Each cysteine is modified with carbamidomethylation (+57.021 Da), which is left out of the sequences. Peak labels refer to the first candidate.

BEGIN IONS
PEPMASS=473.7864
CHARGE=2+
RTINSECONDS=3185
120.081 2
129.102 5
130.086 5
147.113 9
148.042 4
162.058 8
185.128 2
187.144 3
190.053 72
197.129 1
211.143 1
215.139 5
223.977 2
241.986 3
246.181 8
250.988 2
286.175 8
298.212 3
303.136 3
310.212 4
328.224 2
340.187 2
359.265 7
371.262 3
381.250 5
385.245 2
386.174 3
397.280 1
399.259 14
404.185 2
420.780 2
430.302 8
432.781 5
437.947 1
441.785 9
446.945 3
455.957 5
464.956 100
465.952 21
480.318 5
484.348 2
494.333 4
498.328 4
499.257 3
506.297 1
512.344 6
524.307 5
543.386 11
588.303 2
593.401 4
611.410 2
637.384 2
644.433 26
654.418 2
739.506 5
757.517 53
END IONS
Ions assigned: 147.113 [y1 +K] | 246.181 [y2 +V] | 359.265 [y3 +L] | 430.302 [y4 +A] | 543.386 [y5 +L] | 644.433 [y6 +T] | 757.517 [y7 +L] | 190.053 [b1 +[+42.0106]-M[+15.9949]] | 303.136 [b2 +L] | 404.185 [b3 +T] | 588.303 [b5 +LA] | 129.102 [y1-H2O] | 130.086 [y1-NH3] | 739.506 [y7-H2O] | 340.187 [b3-CH4SO] | 386.174 [b3-H2O] | 499.257 [b4-H2O] | 524.307 [b5-CH4SO] | 162.058 [a1] | 441.785 [p-CH4SO++] | 185.128 [LA internal] | 187.144 [LT-CO internal] | 197.129 [LT-H2O internal] | 215.139 [LT internal] | 286.175 [TLA internal] | 298.212 [LAL internal] | 310.212 [LTL-H2O internal] | 328.224 [LTL internal] | 397.280 [LALV internal] | 399.259 [LTLA internal]
Leading candidate: [+42.0106]-M[+15.9949]LTLALVK
Match probability: 99%
Also possible: -
PTMs: acetylation on the N-terminus and oxidation on M1
Theoretical neutral mass: 945.5569 Da
Explained intensity: 60%
Species: Homo sapiens
Precursor neutral mass: 945.558 Da
Order not fixed by the main ion series: none

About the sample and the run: Origin (species): Homo sapiens. Fragmentation type: HCD.